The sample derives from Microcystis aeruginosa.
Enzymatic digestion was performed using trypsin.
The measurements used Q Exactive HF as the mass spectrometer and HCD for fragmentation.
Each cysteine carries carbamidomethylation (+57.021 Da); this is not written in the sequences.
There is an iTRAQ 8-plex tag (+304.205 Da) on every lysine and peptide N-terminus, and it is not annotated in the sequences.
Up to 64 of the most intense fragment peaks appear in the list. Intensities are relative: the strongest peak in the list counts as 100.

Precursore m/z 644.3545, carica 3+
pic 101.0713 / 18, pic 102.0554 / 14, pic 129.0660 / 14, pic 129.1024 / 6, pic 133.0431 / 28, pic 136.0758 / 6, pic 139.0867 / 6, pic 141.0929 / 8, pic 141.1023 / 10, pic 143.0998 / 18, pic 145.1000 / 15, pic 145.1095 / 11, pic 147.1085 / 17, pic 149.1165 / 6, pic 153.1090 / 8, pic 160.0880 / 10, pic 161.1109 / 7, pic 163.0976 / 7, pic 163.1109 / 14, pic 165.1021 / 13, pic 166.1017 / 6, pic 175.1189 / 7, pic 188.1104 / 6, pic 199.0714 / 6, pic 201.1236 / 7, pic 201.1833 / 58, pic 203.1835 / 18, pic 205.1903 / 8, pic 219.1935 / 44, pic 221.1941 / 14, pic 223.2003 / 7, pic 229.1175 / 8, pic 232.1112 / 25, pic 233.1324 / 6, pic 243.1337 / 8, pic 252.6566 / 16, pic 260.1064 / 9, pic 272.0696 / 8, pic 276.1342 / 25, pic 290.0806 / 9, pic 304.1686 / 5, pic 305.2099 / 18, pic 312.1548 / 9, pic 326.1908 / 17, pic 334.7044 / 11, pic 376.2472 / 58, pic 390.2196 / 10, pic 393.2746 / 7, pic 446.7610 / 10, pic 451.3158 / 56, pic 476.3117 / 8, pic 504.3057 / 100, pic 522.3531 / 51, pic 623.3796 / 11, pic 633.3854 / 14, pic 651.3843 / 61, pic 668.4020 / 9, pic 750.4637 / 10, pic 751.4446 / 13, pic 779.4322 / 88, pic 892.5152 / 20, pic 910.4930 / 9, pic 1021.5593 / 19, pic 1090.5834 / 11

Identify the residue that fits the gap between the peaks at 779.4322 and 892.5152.
The separation is 113.0830, consistent with leucine or isoleucine (L/I) at residue mass 113.0841.

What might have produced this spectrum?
{"AQFQIECVEAK": 0.99}

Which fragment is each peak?
- imm. Q, 101.0713
- imm. E, 102.0554
- imm. C(cam), 133.0431
- internal VE-28, 201.1236
- internal VE, 229.1175
- internal CV-28, 232.1112
- internal IE, 243.1337
- internal CV, 260.1064
- internal EC-18, 272.0696
- internal QF, 276.1342
- internal EC, 290.0806
- cleaved tag, 305.2099
- b1, 376.2472
- y1, 451.3158
- a2, 476.3117
- b2, 504.3057
- y2, 522.3531
- a3, 623.3796
- y3-18, 633.3854
- y4, 750.4637
- b4, 779.4322
- b5, 892.5152
- y5, 910.4930
- b6, 1021.5593